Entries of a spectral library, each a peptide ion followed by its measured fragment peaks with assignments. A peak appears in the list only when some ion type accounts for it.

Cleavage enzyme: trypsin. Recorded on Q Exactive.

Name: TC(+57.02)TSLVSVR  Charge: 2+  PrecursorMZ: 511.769
133.04;90 imm C(cam)
175.12;693 y(1)
262.09;232 b(2)
274.19;42 y(2)
284.16;159 internal TSL-H2O
302.17;76 internal TSL
344.19;137 y(3)-NH3
361.22;243 y(3)
443.27;54 y(4)-NH3
460.29;402 y(4)
573.37;204 y(5)
660.41;583 y(6)
761.45;999 y(7)
Conf.: secure

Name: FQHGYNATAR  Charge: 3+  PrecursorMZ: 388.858
110.07;454 imm H
112.09;36 imm R-NH3
120.08;999 imm F
136.08;396 imm Y
145.10;93 internal AT-CO
155.08;19 internal AT-H2O
158.09;152 y(1)-NH3
165.10;48 y(3)-H2O++
167.09;13 internal HG-CO
173.09;64 internal AT
175.12;414 y(1)
195.09;110 internal HG
207.10;33 b(3)++
229.13;84 y(2)-NH3
246.16;287 y(2)
323.15;14 internal QHG
329.19;13 y(3)-H2O
335.14;17 internal GYN
347.20;304 y(3)
358.15;17 internal HGY
395.19;14 b(3)-H2O
400.23;18 y(4)-H2O
413.19;30 b(3)
418.24;208 y(4)
472.20;18 internal HGYN
515.26;52 y(5)-NH3
532.29;82 y(5)
605.29;137 a(5)
633.28;16 b(5)
735.34;78 y(7)-NH3
752.37;92 y(7)
Conf.: secure

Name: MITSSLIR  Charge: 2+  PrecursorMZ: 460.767
104.05;296 imm M
158.09;44 y(1)-NH3
161.09;16 internal TS-CO
171.08;26 internal TS-H2O
175.12;245 y(1)
187.14;67 internal IT-CO
189.09;21 internal TS
197.13;47 internal IT-H2O
199.18;44 internal LI-CO
201.13;32 internal SL
215.14;33 internal IT
217.14;882 a(2)
227.18;23 internal LI
245.13;52 b(2)
258.11;70 internal TSS-H2O
271.18;87 y(2)-NH3
276.12;38 internal TSS
288.20;44 y(2)
384.26;13 y(3)-NH3
389.20;40 internal ITSS
401.29;49 y(3)
471.29;18 y(4)-NH3
488.32;97 y(4)
575.35;210 y(5)
658.39;55 y(6)-H2O
659.38;93 y(6)-NH3
676.40;999 y(6)
771.47;10 y(7)-H2O
789.48;117 y(7)
Conf.: secure

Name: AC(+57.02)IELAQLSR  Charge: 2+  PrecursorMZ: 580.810
101.07;88 imm Q
102.06;55 imm E
112.09;71 imm R-NH3
133.04;337 imm C(cam)
175.12;576 y(1)
204.08;225 a(2)
232.08;774 b(2)
245.13;70 y(2)-NH3
262.15;95 y(2)
313.19;77 internal LAQ
345.16;62 b(3)
375.24;48 y(3)
574.33;438 y(5)
687.42;632 y(6)
798.44;162 y(7)-H2O
816.46;999 y(7)
929.55;850 y(8)
Conf.: secure